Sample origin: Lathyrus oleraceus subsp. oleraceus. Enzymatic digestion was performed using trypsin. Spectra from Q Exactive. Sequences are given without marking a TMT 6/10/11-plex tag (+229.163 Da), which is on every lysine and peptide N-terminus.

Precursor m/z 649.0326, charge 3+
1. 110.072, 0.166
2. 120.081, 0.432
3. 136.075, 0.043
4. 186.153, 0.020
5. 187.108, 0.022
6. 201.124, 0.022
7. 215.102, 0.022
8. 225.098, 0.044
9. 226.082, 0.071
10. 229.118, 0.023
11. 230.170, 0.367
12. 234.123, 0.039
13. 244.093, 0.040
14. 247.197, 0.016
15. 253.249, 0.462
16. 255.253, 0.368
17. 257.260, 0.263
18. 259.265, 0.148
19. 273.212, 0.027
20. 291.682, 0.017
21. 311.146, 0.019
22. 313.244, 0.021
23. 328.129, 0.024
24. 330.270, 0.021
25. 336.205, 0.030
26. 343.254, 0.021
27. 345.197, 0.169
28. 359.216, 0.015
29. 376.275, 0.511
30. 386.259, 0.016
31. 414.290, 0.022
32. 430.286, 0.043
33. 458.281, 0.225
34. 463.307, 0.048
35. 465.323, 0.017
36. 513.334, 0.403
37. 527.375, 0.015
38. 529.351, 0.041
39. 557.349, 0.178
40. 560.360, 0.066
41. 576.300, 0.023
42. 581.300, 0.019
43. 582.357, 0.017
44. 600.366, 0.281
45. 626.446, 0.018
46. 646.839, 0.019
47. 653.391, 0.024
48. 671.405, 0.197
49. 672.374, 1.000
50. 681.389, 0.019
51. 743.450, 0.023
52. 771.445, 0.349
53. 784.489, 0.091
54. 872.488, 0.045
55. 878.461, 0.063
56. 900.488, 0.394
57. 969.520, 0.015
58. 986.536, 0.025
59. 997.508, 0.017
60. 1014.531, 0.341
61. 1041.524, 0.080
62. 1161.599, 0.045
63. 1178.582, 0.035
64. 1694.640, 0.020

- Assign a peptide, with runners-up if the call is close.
  DLVDVENFLASHK (confidence 99%)

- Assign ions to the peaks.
  y1+ +K	376.275
y2+ +H	513.334
y3+ +S	600.366
y4+ +A	671.405
y4++	336.205
y5+ +L	784.489
b1+ +D	345.197
b2+ +L	458.281
b3+ +V	557.349
b4+ +D	672.374
b5+ +V	771.445
b6+ +E	900.488
b7+ +N	1014.531
b8+ +F	1161.599
y3-H2O+	582.357
y3-H2O++	291.682
y4-H2O+	653.391
b7-NH3+	997.508
a2+	430.286
a3+	529.351
a5+	743.450
a6+	872.488
a7+	986.536
int(VD-CO)	187.108
int(VE-CO)	201.124
int(VD)	215.102
int(SH)	225.098
int(EN-H2O)	226.082
int(VE)	229.118
int(EN)	244.093
immonium H	110.072
immonium F	120.081
tag ion	230.170

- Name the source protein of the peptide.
  Carbamoyl phosphate synthase arginine-specific large chain, chloroplastic (KIW84_057661, A0A9D5AP59, Pisum sativum), residues 545 to 557.

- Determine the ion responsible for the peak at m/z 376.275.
  m/z 376.275 = y1+; the last residue (K), charge 1+.